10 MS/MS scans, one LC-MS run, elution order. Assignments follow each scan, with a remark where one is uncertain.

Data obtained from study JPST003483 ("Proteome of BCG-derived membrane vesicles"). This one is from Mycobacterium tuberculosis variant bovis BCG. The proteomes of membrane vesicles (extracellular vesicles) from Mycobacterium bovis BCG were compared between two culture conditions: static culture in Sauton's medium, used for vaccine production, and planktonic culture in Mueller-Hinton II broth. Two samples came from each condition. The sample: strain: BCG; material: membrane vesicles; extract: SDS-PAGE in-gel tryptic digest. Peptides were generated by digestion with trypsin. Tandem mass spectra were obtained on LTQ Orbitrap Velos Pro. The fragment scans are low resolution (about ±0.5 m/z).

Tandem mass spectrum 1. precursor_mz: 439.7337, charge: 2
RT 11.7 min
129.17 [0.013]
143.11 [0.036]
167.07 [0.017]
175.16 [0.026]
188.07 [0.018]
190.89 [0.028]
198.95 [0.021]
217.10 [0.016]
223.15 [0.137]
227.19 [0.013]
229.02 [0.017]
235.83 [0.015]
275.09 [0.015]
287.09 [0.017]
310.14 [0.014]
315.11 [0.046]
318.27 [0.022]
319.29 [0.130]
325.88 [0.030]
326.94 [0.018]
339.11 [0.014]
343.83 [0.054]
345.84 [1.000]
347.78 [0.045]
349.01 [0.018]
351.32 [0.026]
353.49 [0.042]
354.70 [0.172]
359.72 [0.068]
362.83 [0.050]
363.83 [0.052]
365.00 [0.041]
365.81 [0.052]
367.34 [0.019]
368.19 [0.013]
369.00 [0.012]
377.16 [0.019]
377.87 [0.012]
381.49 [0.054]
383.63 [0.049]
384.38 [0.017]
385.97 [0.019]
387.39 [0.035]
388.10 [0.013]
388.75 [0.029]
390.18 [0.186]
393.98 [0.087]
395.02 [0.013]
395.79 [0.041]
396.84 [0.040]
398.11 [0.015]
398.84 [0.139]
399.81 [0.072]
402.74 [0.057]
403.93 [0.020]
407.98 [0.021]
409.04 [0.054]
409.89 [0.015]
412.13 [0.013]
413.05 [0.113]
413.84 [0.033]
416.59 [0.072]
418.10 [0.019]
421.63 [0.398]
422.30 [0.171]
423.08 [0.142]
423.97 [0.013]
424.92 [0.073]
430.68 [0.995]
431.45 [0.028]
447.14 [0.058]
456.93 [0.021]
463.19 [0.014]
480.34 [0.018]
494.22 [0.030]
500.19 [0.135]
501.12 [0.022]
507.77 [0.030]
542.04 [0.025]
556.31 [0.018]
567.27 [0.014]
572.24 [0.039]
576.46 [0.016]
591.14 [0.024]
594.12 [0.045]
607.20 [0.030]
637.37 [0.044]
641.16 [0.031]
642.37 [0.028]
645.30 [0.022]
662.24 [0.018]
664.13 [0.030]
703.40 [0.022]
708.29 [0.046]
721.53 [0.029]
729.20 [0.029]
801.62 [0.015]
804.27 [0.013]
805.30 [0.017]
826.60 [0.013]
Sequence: VAAHTSHR
Confidence: 90%
Also possible: none found
Elemental formula: C36H59N15O11
Organism: Mycobacterium tuberculosis
Order taken from the database: T5-H7
Annotation:
| m/z | ion |
|---|---|
| 175.16 | y1 |
| 500.19 | y4 |
| 637.37 | y5 |
| 319.29 | y5^2+ |
| 708.29 | y6 |
| 354.70 | y6^2+ |
| 390.18 | y7^2+ |
| 345.84 | y6-H2O^2+ |
| 143.11 | a2 |
| 430.68 | precursor-H2O^2+ |
| 501.12 | y4 isotope |

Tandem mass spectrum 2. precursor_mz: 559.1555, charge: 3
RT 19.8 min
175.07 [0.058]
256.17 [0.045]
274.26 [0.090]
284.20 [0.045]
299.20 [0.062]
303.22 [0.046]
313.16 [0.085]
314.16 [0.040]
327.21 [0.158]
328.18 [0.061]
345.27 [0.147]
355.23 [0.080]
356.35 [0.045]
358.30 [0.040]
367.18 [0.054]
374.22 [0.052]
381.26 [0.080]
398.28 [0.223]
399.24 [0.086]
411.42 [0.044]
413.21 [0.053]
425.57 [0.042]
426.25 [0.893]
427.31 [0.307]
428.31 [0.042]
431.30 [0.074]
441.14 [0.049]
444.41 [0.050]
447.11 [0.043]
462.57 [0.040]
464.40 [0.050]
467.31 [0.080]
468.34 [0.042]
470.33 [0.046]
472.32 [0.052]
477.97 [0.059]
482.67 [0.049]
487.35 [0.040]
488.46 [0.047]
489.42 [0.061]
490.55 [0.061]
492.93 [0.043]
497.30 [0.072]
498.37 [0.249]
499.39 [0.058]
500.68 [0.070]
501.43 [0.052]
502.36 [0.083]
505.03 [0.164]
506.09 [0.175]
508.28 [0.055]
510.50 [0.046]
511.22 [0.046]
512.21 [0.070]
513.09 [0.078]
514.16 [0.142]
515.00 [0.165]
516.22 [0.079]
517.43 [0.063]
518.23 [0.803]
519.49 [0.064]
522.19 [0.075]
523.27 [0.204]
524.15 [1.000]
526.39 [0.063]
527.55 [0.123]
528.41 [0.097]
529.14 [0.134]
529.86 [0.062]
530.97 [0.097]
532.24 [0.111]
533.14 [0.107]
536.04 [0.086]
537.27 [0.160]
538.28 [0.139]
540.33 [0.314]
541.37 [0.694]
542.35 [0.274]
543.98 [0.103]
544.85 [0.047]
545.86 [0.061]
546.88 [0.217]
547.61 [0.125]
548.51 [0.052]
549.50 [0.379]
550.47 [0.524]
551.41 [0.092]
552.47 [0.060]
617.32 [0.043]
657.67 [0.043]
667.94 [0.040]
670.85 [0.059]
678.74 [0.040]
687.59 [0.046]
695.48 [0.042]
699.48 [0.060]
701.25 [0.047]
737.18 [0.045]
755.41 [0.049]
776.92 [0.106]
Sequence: no confident match

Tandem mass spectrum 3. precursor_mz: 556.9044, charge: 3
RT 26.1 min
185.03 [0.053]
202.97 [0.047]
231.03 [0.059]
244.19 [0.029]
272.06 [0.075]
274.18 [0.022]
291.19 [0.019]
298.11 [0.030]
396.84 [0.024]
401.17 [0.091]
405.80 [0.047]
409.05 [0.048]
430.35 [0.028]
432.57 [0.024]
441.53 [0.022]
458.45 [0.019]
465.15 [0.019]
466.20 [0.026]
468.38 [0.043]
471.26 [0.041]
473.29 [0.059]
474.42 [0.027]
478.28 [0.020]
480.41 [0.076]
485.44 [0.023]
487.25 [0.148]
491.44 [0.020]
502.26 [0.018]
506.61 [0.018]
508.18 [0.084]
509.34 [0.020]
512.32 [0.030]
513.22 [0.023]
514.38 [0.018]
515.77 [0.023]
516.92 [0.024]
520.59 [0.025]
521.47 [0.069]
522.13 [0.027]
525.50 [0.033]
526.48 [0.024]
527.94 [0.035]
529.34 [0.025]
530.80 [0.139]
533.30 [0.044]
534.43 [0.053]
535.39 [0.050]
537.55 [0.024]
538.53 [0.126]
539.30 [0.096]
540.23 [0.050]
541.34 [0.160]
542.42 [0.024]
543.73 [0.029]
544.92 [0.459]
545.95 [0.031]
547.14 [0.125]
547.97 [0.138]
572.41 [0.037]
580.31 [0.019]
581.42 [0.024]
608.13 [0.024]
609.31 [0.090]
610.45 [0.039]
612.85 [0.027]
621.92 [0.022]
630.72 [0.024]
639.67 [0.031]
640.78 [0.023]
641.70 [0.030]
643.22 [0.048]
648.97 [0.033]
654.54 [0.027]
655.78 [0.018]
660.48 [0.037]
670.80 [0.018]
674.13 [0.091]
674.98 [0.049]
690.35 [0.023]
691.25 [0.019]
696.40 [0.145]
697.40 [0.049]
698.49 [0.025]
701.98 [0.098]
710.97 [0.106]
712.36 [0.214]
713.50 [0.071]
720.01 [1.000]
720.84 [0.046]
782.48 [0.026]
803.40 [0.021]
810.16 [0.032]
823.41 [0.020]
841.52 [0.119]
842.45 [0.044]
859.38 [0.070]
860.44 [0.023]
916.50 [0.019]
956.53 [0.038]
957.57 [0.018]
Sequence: unassigned

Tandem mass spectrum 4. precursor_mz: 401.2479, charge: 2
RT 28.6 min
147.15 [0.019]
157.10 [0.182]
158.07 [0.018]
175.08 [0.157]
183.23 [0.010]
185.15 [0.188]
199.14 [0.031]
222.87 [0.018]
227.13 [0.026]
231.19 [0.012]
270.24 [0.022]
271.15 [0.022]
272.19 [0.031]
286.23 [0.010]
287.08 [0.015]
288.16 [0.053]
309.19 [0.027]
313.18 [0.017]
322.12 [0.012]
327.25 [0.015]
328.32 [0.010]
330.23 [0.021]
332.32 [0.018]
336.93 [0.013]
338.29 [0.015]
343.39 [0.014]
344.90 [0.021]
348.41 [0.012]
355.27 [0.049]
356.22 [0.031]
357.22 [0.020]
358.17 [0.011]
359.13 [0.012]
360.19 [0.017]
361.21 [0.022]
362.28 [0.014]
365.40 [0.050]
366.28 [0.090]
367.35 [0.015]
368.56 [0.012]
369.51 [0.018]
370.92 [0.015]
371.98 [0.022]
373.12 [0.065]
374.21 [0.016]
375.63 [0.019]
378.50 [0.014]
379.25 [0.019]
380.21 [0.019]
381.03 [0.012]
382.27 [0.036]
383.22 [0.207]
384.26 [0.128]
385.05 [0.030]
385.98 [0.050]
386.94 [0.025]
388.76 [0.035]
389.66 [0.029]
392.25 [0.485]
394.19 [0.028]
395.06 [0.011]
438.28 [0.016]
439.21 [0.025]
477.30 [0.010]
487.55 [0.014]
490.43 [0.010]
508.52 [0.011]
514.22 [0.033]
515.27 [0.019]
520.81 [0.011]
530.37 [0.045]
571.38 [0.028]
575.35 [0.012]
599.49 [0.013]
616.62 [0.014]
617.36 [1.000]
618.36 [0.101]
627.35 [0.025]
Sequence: AISELLR
Confidence: 50%
Also possible: ALSELLR, 10%; none of these, 40%
Annotation (best match):
| m/z | ion |
|---|---|
| 175.08 | y1 |
| 288.16 | y2 |
| 530.37 | y4 |
| 617.36 | y5 |
| 309.19 | y5^2+ |
| 185.15 | b2 |
| 272.19 | b3 |
| 514.22 | b5 |
| 627.35 | b6 |
| 270.24 | y2-H2O |
| 271.15 | y2-NH3 |
| 383.22 | b4-H2O |
| 157.10 | a2 or y1-H2O |
| 392.25 | precursor-H2O^2+ |
| 618.36 | y5 isotope |

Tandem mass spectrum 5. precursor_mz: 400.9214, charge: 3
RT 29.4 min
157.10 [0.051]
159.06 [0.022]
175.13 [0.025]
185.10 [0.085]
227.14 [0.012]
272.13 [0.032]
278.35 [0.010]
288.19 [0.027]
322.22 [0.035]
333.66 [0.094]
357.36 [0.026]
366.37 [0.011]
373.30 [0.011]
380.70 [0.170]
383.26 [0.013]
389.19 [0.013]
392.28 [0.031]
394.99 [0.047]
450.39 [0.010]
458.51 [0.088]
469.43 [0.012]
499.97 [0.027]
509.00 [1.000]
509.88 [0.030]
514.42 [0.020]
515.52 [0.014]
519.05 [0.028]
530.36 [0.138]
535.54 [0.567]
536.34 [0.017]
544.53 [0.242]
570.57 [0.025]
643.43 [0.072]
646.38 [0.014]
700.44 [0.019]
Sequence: LATLRPVFGVK
Confidence: 75%
Also possible: none of these, 25%
Annotation:
| m/z | ion |
|---|---|
| 646.38 | y6 |
| 458.51 | y8^2+ |
| 509.00 | y9^2+ |
| 544.53 | y10^2+ |
| 185.10 | b2 |
| 499.97 | y9-H2O^2+ |
| 333.66 | y9-H2O^3+ |
| 535.54 | y10-H2O^2+ |
| 157.10 | a2 |
| 394.99 | precursor-H2O^3+ |

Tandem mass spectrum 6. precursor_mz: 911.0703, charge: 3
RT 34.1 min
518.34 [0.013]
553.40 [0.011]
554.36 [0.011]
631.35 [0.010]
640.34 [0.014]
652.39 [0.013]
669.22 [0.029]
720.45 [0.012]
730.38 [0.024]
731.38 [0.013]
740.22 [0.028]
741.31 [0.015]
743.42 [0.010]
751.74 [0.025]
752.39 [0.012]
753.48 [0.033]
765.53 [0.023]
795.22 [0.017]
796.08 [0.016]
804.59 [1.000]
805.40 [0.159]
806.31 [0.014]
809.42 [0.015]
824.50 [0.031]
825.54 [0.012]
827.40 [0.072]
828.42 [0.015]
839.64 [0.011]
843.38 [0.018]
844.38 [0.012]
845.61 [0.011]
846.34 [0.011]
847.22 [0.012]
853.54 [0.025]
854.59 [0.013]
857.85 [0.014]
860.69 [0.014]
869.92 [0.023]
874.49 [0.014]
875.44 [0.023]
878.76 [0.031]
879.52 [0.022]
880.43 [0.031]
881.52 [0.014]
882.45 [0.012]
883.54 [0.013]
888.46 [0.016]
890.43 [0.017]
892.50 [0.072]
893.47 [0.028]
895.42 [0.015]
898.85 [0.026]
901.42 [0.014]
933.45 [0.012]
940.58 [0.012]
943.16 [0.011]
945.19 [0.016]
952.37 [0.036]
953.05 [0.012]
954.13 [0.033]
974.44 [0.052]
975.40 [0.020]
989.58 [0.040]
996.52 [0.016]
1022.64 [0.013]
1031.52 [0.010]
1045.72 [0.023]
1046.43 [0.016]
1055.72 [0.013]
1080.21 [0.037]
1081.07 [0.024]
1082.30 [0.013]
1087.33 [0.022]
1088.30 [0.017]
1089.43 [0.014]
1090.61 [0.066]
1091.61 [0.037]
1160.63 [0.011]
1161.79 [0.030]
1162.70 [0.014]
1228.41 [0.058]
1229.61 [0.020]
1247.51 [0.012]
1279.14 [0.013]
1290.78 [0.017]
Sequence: not identified

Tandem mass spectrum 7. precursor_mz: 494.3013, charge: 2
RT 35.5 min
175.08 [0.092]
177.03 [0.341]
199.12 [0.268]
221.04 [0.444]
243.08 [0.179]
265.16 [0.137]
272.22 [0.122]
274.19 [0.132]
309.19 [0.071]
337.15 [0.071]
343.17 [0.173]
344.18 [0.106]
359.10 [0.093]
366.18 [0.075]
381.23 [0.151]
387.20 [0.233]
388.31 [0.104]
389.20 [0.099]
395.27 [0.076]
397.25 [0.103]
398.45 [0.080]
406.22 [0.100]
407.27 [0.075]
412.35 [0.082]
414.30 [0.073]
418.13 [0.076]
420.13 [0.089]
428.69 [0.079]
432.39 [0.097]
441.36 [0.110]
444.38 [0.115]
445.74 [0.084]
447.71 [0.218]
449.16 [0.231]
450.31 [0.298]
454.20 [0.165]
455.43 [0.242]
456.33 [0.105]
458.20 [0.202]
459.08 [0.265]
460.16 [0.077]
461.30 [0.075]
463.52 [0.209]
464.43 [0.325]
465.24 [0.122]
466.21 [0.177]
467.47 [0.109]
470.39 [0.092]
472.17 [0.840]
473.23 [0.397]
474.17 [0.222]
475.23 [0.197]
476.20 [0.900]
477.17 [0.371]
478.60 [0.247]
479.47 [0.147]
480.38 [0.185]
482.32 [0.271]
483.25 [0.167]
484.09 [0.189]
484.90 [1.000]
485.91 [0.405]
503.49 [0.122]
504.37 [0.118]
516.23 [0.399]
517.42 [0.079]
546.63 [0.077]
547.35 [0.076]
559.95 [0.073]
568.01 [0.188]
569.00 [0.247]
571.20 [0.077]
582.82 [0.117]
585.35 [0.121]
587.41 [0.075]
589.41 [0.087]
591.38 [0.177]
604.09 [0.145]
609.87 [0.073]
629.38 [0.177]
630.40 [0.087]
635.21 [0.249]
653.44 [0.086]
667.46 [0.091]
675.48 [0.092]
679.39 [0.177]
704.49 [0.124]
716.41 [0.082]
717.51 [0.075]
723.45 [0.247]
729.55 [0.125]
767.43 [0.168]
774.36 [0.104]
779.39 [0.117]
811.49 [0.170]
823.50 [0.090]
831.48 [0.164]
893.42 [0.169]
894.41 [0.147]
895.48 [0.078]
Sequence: not identified

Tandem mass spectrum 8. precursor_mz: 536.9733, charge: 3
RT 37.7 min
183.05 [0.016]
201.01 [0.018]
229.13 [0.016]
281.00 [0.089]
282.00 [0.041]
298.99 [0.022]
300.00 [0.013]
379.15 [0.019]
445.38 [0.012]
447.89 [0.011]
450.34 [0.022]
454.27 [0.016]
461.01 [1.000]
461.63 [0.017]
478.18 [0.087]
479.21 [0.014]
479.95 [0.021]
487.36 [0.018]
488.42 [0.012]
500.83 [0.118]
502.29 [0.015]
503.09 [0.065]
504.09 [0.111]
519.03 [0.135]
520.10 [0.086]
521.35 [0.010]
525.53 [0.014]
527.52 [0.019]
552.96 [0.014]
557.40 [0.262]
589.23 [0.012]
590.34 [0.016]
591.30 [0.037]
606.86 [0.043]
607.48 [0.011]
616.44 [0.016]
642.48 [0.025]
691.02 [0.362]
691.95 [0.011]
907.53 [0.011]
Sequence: EVPAVLDRLEQALR
Confidence: 99%
Also possible: none found
Elemental formula: C70H121N21O22
Organism: Mycobacterium tuberculosis
Order taken from the database: E1-V2, D7-R14
Annotation:
| m/z | ion |
|---|---|
| 500.83 | y8^2+ |
| 557.40 | y9^2+ |
| 606.86 | y10^2+ |
| 642.48 | y11^2+ |
| 691.02 | y12^2+ |
| 461.01 | y12^3+ |
| 478.18 | b5-H2O |
| 591.30 | b6-H2O |
| 479.21 | b5-H2O isotope |

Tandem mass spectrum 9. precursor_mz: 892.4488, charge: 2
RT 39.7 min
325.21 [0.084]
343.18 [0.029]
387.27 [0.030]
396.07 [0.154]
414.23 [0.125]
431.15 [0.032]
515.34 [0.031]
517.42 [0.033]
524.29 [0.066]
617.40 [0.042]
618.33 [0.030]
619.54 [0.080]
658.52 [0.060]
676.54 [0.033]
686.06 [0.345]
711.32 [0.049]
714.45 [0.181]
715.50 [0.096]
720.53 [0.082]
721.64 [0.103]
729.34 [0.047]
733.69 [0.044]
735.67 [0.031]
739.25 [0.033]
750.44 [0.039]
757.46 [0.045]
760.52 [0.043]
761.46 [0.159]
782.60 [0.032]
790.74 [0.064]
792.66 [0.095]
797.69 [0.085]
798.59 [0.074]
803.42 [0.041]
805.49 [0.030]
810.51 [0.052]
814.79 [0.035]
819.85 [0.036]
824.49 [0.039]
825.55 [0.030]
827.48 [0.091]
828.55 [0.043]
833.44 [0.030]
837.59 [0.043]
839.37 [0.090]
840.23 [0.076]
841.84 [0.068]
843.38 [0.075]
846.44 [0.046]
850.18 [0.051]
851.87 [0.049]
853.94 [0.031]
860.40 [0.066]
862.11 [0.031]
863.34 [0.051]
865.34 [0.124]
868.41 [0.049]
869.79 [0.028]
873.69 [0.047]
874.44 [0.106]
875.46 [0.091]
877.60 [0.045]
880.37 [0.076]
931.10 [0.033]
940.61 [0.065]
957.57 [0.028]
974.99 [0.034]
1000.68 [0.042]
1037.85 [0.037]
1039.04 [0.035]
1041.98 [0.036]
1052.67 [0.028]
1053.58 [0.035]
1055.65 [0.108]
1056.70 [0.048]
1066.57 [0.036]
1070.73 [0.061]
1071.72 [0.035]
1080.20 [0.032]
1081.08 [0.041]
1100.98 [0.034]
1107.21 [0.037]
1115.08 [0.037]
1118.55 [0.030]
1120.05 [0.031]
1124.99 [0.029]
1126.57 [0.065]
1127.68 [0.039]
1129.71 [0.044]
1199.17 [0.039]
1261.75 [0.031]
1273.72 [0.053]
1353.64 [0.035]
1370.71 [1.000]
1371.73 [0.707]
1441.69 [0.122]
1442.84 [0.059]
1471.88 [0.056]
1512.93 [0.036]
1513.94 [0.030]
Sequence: unassigned

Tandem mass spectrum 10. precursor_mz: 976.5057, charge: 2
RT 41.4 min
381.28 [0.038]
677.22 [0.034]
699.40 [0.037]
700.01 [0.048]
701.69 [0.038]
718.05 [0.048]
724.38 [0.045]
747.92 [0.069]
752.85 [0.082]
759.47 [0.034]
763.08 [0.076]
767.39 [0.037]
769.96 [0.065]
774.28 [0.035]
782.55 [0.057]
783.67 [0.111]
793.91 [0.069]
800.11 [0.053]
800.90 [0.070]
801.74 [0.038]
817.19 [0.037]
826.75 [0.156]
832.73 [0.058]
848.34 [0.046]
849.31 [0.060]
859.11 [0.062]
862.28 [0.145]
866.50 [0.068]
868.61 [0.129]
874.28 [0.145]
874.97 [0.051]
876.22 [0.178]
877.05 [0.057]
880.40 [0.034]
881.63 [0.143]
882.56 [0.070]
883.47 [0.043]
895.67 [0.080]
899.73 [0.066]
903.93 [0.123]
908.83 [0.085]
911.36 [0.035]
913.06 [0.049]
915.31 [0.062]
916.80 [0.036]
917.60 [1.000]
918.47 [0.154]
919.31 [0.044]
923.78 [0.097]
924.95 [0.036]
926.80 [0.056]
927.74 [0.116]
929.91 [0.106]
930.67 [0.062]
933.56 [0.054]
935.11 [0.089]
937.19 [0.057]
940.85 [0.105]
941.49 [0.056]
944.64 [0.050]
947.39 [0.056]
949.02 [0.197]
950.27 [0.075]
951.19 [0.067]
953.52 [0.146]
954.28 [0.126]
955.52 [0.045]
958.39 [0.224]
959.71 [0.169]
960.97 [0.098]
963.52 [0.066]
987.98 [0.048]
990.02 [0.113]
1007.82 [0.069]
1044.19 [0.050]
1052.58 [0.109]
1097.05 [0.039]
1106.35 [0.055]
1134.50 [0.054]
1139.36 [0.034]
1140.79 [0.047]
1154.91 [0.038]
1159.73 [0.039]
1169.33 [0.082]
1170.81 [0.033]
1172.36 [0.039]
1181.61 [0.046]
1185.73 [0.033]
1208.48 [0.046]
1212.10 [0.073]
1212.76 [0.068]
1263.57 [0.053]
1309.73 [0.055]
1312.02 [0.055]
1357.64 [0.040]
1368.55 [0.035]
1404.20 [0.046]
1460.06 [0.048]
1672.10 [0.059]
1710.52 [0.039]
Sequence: unassigned